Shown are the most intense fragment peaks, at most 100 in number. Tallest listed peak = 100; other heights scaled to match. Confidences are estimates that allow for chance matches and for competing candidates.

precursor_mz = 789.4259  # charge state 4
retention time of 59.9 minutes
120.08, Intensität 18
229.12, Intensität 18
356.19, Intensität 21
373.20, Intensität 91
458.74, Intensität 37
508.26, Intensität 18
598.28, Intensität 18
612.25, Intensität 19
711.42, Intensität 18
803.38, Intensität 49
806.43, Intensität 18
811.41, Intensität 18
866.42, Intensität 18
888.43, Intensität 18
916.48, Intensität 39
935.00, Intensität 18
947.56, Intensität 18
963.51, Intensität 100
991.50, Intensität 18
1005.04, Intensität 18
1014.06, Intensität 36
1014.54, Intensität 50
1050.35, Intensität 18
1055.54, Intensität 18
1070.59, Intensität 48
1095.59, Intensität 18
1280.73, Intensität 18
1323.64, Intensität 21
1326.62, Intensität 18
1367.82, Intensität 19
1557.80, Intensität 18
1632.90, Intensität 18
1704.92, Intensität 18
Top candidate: NFRPQC(cam)IVLTGGPMTRPALLDITHAFTK [0.60]; none of these [0.40]
Peak identities: {"imm F": 120.08, "b7++": 458.74, "b8++": 508.26, "b6": 803.38, "y17++": 935.00, "b17++": 963.51, "y19-H2O++": 1005.04, "y19++": 1014.06, "b19++": 1055.54, "y20++": 1070.59}

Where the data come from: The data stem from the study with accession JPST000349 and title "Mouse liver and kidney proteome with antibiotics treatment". organism=Mus musculus. Sample details: material: kidney. Peptides were produced with trypsin as the protease. Data acquired on TripleTOF 5600.